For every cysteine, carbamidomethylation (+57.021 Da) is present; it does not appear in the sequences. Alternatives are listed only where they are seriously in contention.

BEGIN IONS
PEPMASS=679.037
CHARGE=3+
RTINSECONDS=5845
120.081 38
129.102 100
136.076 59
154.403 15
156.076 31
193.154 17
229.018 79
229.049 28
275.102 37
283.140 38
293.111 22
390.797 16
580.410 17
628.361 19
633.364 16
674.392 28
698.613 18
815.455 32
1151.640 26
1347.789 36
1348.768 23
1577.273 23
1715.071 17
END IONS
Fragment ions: y1 at 156.076, y10 at 1151.640, y12 at 1347.789, y12 2+ at 674.392, y15 2+ at 815.455, b2 at 293.111, b2-H2O at 275.102, int(PGQ) at 283.140, Imm-Y at 136.076
Candidate sequences: {"[Acetyl]-SYIPGQPVTAVVQRVEIH": "90%"}
Elemental formula: C92H147N25O27
Explained intensity: 42%
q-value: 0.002
Species: Homo sapiens
Order not fixed by the main ion series: S1-Y2, P4-Q6, P7-V8, T9-I17

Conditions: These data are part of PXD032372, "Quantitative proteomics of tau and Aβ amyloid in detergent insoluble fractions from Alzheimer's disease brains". The sample comes from Homo sapiens. Sample conditions: material: frontal cortex; clinical group: Alzheimer's disease. Enzyme: Lys-N. Instrument = Orbitrap Eclipse; fragmentation = HCD.